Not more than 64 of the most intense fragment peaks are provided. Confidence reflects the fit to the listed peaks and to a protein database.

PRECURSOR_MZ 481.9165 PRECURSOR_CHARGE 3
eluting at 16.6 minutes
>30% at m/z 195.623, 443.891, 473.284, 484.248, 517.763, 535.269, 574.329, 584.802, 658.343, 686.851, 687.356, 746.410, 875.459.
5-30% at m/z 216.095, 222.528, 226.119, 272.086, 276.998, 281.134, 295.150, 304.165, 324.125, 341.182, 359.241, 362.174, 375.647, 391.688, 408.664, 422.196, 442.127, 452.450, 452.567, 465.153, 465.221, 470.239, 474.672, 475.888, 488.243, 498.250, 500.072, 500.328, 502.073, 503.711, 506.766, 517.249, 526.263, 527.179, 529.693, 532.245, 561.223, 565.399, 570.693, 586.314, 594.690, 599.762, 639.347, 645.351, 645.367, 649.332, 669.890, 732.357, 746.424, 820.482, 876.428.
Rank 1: AGFVGHETATNIAR
Confidence in the match: firm, 99%
Modifications: none | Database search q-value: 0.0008 | Organism: Cicer arietinum | Observed mass: 1442.728 Da | Cleavage: one end was not made by the enzyme | Order not shown by the fragments: I12-R14
Assignments:
574.329  y_5
473.284  y_4
687.356  y_13^2+ iso1
535.269  y_10^2+
584.802  y_11^2+
875.459  y_8
686.851  y_13^2+
746.410  y_7
658.343  y_12^2+
645.367  y_6
506.766  y_9^2+
359.241  y_3
304.165  internal GFV
526.263  y_10-H2O^2+
498.250  y_9-NH3^2+
649.332  y_12-H2O^2+

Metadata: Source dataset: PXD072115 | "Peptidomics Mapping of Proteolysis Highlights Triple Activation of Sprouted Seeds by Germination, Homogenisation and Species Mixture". Acquisition instrument: timsTOF Pro.